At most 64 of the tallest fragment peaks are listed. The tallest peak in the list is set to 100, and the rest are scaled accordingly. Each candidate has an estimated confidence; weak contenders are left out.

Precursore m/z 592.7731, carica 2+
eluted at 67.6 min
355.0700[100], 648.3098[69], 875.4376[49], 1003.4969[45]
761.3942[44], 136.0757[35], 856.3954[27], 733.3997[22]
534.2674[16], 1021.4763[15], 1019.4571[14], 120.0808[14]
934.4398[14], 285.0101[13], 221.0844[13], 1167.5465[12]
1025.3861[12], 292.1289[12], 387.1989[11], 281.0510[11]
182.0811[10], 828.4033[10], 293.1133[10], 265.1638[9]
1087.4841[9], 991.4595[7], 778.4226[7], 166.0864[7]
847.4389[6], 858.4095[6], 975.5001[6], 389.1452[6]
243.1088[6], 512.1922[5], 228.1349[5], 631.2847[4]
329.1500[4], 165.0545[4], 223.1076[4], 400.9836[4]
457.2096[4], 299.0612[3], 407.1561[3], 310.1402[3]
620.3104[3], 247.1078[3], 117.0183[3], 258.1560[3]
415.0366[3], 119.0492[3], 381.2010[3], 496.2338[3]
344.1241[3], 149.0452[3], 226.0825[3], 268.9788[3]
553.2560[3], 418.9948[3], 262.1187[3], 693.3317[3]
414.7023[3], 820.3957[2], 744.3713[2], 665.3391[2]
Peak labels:
F immonium	120.0808
Y immonium	136.0757
y_1	166.0864
a_2	223.1076
y_2	329.1500
a_6	665.3391
b_6	693.3317
y_6	820.3957
a_7	828.4033
b_7	856.3954
y_7	934.4398
a_8	991.4595
b_8	1019.4571
y_8	1021.4763
Peptide: YSNTRAYYF (99%)
Molecular formula: C56H73N13O16
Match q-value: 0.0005
Source protein: Cyclic GMP-AMP synthase (CGAS, Q8N884)
Residues: 242-250
Likely also present: RTEFNLNQY (2+), giving y_1 182.0811, b_2 258.1560, y_2 310.1402, b_3 387.1989, b_4 534.2674, b_5 648.3098, b_6 761.3942, b_7 875.4376, b_8 1003.4969

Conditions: Source organism: Homo sapiens. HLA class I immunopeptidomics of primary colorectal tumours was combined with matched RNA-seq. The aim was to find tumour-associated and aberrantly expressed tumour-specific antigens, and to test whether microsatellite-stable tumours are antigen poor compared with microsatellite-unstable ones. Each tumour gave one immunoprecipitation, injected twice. The sample: material: primary tumor tissue (colon); clinical group: colorectal signet ring cell carcinoma; extract: HLA class I peptides (W6/32 immunoprecipitation). Protease digestion: not performed. Instrument: Orbitrap Ascend.